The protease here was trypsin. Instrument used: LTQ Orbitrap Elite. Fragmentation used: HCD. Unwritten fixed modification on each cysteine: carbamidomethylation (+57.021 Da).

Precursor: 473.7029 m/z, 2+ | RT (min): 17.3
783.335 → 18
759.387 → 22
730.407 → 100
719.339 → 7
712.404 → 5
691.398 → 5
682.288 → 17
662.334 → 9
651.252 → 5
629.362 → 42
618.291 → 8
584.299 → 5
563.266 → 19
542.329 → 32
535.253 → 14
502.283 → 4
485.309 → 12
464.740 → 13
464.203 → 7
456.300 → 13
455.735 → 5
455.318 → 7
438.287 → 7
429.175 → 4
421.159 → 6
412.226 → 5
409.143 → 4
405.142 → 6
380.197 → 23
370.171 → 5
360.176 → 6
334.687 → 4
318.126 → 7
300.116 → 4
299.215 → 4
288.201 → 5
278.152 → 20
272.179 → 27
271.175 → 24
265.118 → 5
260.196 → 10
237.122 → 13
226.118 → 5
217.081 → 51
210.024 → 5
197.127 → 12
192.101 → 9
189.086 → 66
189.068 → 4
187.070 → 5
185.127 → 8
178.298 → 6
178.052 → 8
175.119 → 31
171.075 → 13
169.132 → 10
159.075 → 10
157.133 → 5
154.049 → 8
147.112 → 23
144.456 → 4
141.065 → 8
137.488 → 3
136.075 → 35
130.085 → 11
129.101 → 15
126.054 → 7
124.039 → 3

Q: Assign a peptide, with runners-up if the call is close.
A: YTM(ox)AADMK - 98%

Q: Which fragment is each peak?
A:
y1+	147.112
y2+	278.152
y5+	535.253
y6+	682.288
y7+	783.335
b2+	265.118
y1-H2O+	129.101
y1-NH3+	130.085
y6-CH4SO+	618.291
y7-CH4SO+	719.339
a2+	237.122
Y immonium	136.075

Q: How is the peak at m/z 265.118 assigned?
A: m/z 265.118 is identified as b2+, representing the first 2 residues (YT), charge 1+.

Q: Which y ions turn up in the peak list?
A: y1, y2, y5, y6 and y7.

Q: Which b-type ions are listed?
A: b2.

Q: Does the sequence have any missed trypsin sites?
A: It has none.